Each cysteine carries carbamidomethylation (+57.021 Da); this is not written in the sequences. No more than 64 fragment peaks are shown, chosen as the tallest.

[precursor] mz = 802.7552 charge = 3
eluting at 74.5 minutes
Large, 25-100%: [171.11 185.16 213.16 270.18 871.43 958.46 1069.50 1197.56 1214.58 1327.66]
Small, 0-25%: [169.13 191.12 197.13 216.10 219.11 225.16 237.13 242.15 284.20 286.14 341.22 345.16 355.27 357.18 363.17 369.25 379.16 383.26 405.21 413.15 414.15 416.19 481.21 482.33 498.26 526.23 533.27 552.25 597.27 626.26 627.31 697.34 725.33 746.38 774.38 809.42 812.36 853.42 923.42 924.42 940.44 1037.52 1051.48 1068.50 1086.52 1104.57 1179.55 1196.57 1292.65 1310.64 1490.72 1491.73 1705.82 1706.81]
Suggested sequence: GLVLVAFSQYLQQSPFEDHVK as its M+1 isotope
Estimated probability: 85%
PTMs: none
Monoisotopic mass: 2404.2427 Da
Share of listed intensity explained: 80%
Backbone bonds with an ion: 14 of 20
Taxon: Zalophus californianus
Peak annotations: 171.11 b2+ | 185.16 int(LV-CO) | 191.12 int(AF-CO) | 213.16 int(LV) | 216.10 int(SQ) | 219.11 int(AF) | 237.13 int(HV) | 242.15 int(LQ) | 270.18 b3+ | 284.20 int(LVA) | 345.16 int(FSQ-H2O) | 355.27 a4+ | 363.17 int(FSQ) | 379.16 int(SQY) | 383.26 b4+ | 405.21 int(QYL) | 481.21 int(EDHV) | 482.33 b5+ | 498.26 y4+ | 526.23 int(FSQY) | 533.27 int(QYLQ) | 626.26 int(PFEDH) | 627.31 y5+ | 725.33 int(PFEDHV) | 774.38 y6+ | 853.42 y14++ | 871.43 y7+ | 940.44 y8-H2O+ | 958.46 y8+ | 1068.50 y9-H2O+ | 1069.50 y9-NH3+ | 1086.52 y9+ | 1196.57 y10-H2O+ | 1197.56 y10-NH3+ | 1214.58 y10+ | 1310.64 y11-NH3+ | 1327.66 y11+ | 1490.72 y12+ | 1491.73 y12+ isotope | 1705.82 y14+ | 1706.81 y14+ isotope

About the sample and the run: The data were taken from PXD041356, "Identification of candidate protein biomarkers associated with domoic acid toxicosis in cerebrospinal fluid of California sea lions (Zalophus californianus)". The sample is from Zalophus californianus. Experimental condition: material: cerebrospinal fluid; setting: stranded animals in rehabilitation, collected post-mortem. enzyme=trypsin. MS used: Orbitrap Fusion Lumos.